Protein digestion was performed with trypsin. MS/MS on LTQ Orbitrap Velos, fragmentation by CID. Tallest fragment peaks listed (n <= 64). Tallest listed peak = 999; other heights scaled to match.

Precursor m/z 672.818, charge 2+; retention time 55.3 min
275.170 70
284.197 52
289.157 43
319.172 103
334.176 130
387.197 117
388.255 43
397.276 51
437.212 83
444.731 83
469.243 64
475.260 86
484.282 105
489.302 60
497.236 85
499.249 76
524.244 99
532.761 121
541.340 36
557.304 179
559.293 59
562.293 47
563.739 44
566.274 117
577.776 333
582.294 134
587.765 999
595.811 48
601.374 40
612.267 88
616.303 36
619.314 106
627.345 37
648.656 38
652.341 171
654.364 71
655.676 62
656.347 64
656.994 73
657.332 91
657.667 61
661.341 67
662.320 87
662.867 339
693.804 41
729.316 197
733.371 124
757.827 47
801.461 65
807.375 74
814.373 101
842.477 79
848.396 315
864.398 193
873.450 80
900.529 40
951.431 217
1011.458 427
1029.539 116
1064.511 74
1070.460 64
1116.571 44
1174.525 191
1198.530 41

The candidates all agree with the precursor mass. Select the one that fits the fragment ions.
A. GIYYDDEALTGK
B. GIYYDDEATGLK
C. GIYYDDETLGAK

Answer: C (GIYYDDETLGAK). b and y ions matched to peaks: 10 for A, 10 for B and 13 for C.

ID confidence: 99%
Matched peaks:
* 275.170 = y(3)
* 334.176 = b(3)
* 388.255 = y(4)
* 469.243 = a(4)
* 489.302 = y(5)
* 497.236 = b(4)
* 587.765 = y(10)^2
* 612.267 = b(5)
* 733.371 = y(7)
* 848.396 = y(8)
* 1011.458 = y(9)
* 1070.460 = b(9)
* 1174.525 = y(10)
* 1198.530 = b(11)